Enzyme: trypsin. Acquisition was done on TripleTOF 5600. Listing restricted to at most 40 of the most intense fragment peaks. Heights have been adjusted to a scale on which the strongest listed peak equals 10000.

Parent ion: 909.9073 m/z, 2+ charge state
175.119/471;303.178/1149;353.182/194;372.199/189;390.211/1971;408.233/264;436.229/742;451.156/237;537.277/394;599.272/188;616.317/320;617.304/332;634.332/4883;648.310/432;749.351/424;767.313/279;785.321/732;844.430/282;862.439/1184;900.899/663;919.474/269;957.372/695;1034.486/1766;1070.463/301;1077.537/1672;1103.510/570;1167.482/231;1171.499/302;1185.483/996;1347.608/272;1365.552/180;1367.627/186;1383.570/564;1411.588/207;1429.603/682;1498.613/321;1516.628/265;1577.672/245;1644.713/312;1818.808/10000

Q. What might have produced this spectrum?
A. AAVGHPDTLGDC(+47.98)PFSQR
Confidence in the match: high
Competing matches: nothing close

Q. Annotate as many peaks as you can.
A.
175.119	y1
303.178	y2
372.199	y3-H2O
390.211	y3
408.233	a5
436.229	b5
537.277	y4
616.317	y5-H2O
617.304	y5-NH3
634.332	y5
648.310	b7
749.351	b8
767.313	y6-H2O
785.321	y6
844.430	b9-H2O
862.439	b9
900.899	prec-H2O^2
919.474	b10
957.372	y8
1034.486	b11
1070.463	y9
1167.482	b12-H2O
1171.499	y10
1185.483	b12
1365.552	y12-H2O
1383.570	y12
1411.588	b14-H2O
1429.603	b14
1498.613	b15-H2O
1516.628	b15
1577.672	y14
1644.713	b16
1818.808	prec

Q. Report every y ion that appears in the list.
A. y1, y2, y3, y4, y5, y6, y8, y9, y10, y12 and y14.